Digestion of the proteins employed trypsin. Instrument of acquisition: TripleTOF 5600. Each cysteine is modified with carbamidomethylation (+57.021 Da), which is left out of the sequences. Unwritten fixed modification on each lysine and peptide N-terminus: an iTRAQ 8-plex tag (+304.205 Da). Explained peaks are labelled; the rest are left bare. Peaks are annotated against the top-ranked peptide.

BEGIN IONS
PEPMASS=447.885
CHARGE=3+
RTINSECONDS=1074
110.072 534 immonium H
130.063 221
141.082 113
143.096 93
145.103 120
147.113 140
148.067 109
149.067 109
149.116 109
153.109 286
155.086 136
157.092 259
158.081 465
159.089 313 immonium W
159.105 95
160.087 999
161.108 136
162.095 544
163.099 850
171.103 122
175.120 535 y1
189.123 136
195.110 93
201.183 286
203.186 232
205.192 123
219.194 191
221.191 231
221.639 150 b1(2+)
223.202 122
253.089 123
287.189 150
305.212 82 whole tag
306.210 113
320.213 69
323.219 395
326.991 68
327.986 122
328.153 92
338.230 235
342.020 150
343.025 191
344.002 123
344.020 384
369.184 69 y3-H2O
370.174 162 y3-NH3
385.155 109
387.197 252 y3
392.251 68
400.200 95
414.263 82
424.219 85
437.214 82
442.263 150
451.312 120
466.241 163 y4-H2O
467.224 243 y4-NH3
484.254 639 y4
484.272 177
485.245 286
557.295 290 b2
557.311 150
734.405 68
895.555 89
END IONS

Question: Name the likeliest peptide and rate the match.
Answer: HDWDPPDR, probability 95%

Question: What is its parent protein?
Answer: Sorbin and SH3 domain containing 2 (SORBS2, A0ABI7X4B2), residues 494 to 501.

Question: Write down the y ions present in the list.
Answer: y1, y3 and y4.

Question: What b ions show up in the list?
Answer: b1 and b2.

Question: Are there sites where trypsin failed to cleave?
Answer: No missed cleavages.